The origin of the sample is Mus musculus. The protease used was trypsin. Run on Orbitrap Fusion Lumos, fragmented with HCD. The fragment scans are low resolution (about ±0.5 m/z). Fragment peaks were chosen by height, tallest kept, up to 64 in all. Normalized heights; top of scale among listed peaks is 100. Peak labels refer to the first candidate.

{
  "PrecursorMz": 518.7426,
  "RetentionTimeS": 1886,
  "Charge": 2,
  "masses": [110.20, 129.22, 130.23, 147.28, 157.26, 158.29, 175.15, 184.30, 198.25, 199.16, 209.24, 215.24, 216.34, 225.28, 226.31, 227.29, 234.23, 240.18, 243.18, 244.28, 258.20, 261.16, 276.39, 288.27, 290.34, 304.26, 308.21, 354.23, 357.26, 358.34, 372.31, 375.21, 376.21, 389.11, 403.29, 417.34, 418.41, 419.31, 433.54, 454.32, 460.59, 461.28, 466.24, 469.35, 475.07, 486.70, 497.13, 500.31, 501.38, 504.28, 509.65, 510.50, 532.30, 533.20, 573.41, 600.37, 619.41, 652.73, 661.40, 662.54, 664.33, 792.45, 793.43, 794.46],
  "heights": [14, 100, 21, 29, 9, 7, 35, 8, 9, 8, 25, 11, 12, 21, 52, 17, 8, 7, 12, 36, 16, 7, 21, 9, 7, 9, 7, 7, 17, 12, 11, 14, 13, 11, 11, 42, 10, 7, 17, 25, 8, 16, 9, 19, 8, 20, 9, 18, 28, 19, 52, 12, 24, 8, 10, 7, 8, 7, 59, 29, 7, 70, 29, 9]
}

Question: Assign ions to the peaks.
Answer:
175.15  y1+ +R
288.27  y2+ +L
244.28  b2+ +QD
375.21  b3+ +M
504.28  b4+ +E
157.26  y1-H2O+
226.31  b2-H2O+
216.34  a2+
357.26  b3-H2O+ or y3-H2O+
509.65  precursor-H2O++

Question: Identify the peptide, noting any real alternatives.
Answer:
1) QDMEASSLR (good)
2) DKMEDIER via the M+1 peak (speculative)
More than one peptide fits the precursor and some of the fragments.

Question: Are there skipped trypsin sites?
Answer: No missed sites.

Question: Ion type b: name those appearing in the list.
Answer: b2, b3 and b4.

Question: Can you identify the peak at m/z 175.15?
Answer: m/z 175.15 is assigned as y1+, that is, the last residue (R), charge 1+.